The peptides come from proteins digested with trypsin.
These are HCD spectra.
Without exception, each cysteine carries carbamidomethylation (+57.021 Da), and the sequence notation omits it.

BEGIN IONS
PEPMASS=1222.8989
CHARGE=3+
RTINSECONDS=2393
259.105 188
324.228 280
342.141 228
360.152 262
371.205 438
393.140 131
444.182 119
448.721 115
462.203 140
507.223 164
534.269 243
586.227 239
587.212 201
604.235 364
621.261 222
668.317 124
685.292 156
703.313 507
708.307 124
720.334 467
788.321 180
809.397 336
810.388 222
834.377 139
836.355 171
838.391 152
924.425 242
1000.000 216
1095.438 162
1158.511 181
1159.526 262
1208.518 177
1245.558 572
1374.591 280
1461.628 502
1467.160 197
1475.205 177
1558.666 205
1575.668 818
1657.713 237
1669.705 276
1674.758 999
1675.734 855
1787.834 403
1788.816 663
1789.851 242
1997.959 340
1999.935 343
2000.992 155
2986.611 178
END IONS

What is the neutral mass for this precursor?
The m/z less the proton mass (1.00728), all multiplied by 3, is 3665.675 Da.

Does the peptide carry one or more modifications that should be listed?
The answer is no.

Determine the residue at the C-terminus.
Lysine, K.

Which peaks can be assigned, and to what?
371.205 y(3) +HSK, 534.269 y(4) +Y, 809.397 y(6) +QF, 924.425 y(7) +D, 1158.511 y(9) +SF, 1245.558 y(10) +S, 1374.591 y(11) +E, 1461.628 y(12) +S, 1575.668 y(13) +N, 1674.758 y(14) +V, 1787.834 y(15) +I, 1997.959 y(17) +PI, 259.105 b(3) +SGN, 360.152 b(4) +T, 507.223 b(5) +F, 621.261 b(6) +N, 720.334 b(7) +V, 834.377 b(8) +N, 1669.705 b(15), 1558.666 y(13)-NH3, 1657.713 y(14)-NH3, 342.141 b(4)-H2O, 604.235 b(6)-NH3, 703.313 b(7)-NH3, 1095.438 b(10)-NH3, 1208.518 b(11)-NH3, 324.228 int(PII), 393.140 int(NDY)

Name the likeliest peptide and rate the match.
SGNTFNVNDYINDTNPIIVNSESSFDQFYHSK
Estimated confidence: 99%
Close rivals: none in contention